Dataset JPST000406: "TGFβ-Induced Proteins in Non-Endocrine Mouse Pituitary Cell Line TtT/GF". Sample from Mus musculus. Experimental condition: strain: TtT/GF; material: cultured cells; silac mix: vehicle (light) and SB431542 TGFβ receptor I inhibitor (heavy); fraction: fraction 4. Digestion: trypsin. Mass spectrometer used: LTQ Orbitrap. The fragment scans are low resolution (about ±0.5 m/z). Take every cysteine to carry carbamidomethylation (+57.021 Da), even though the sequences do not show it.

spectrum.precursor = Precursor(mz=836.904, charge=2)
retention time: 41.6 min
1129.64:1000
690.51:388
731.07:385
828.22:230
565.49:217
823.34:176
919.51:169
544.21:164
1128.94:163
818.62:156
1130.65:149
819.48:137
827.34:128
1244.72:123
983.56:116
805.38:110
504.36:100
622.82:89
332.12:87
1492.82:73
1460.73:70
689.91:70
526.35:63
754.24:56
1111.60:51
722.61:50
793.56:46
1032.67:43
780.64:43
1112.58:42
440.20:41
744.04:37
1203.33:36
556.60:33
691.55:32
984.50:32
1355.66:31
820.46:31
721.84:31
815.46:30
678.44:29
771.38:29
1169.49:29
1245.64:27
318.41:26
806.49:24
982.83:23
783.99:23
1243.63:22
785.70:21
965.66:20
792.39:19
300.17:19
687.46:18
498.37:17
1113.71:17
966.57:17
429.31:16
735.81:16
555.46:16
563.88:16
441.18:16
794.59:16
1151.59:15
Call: LVSEDPINDGEWHR(+6.02)
How sure: 0.99
Monoisotopic mass: 1671.7948 Da
Matched intensity: 69%
Protein match: Basement membrane-specific heparan sulfate proteoglycan core protein (Hspg2, E9PZ16)
Taxon: Mus musculus
Measured neutral mass: 1671.793 Da
Residues whose order the peaks leave open: S3-E4, G10-E11
Explained peaks: 318.41 = y(2), 429.31 = b(4), 504.36 = y(3), 526.35 = b(5)-H2O, 544.21 = b(5), 565.49 = y(9)^2, 622.82 = y(10)^2, 690.51 = y(5), 691.55 = y(5)+i, 731.07 = y(12)^2, 780.64 = y(13)^2, 805.38 = y(6), 806.49 = y(6)+i, 828.22 = parent-H2O^2, 919.51 = y(7), 965.66 = b(9)-H2O, 983.56 = b(9), 984.50 = b(9)+i, 1032.67 = y(8), 1111.60 = y(9)-H2O, 1129.64 = y(9), 1130.65 = y(9)+i, 1151.59 = b(11)-H2O, 1169.49 = b(11), 1244.72 = y(10), 1245.64 = y(10)+i, 1460.73 = y(12), 1492.82 = b(13)